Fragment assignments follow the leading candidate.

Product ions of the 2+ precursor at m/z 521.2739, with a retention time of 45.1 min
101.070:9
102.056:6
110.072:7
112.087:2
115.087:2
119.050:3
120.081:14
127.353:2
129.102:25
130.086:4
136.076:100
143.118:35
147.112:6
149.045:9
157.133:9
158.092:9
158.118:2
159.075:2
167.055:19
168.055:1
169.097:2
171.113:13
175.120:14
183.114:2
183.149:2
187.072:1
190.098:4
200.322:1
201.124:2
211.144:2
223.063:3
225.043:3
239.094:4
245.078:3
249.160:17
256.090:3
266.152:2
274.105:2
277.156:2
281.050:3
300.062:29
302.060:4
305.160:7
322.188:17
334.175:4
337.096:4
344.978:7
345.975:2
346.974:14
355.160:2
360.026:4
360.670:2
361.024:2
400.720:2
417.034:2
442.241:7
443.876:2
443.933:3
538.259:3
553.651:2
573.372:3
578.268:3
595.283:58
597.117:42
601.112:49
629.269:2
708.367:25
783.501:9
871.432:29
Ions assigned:
| m/z | ion |
|---|---|
| 175.120 | y1+ |
| 322.188 | y2+ |
| 538.259 | y4+ |
| 595.283 | y5+ |
| 708.367 | y6+ |
| 871.432 | y7+ |
| 171.113 | b2+ |
| 334.175 | b3+ |
| 158.092 | y1-NH3+ |
| 305.160 | y2-NH3+ |
| 143.118 | a2+ |
| 249.160 | int YL-CO |
| 256.090 | int GSE-H2O |
| 274.105 | int GSE |
| 277.156 | int YL |
| 102.056 | immonium E |
| 112.087 | immonium R-NH3 |
| 120.081 | immonium F |
| 136.076 | immonium Y |
Suggested sequence: AVYLGSEFR
ID confidence: almost certain, 99%
Elemental formula: C48H72N12O14 | Calculated mass: 1040.5291 Da | Intensity explained: 52% | Backbone bonds with an ion: 6 of 8 | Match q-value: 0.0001 | Protein match: Putative lipopolysaccharide transport protein B: ATP-binding component of ABC superfamily (lptB, A0A0B7GXN9) | Stretches of unproven order: A1-V2, S6-E7

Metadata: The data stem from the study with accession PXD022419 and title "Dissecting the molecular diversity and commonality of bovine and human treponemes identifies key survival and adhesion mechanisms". Experimental condition: material: cell pellet. Proteins were cut into peptides with trypsin. MS/MS acquired on Q Exactive.